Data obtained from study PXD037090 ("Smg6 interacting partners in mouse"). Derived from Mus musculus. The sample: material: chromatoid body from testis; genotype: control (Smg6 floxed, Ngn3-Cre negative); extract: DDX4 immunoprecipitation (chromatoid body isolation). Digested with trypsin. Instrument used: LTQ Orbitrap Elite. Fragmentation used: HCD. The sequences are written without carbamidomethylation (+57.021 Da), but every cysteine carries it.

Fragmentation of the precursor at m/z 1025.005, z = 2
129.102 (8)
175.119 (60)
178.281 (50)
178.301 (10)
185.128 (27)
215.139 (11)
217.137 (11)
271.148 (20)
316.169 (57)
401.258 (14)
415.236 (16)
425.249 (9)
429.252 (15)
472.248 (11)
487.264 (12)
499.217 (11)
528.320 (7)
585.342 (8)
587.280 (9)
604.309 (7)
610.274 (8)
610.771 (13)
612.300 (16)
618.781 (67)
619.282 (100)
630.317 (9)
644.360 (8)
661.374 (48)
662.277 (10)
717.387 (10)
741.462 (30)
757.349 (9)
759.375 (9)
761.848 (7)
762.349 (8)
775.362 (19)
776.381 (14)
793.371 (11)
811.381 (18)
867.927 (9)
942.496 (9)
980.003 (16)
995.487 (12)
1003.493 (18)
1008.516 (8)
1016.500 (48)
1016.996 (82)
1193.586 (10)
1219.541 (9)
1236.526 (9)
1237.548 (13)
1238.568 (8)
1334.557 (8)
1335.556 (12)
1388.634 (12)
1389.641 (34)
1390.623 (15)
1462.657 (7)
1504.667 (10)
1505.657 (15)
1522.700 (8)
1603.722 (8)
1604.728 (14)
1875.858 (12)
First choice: LAMIVGIDCYHDTTAGRR
ID confidence: probable, 90%
Mods: only the fixed ones | Formula: C86H141N27O27S2 | Theoretical neutral mass: 2047.9932 Da | Share of listed intensity explained: 42% | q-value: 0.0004 | From protein: Piwi-like protein 1 (Piwil1, Q9JMB7) | Position in protein: 626-643 | Taxon: Mus musculus | Stretches of unproven order: L1-A2, I7-D8, C9-D12, T13-R17
Assigned peaks:
  619.28 y10 2+ isotope
  618.78 y10 2+
  175.12 y1
  316.17 b3
  661.37 y6
  185.13 b2
  415.24 int. AMIV
  429.25 b4
  1505.66 y13-NH3 isotope
  401.26 a4
  1604.73 y14-NH3 isotope
  1388.63 b12
  1335.56 y11-NH3 isotope
  1504.67 y13-NH3
  759.38 y7-NH3
  1603.72 y14-NH3
  585.34 b6
  1334.56 y11-NH3
  528.32 b5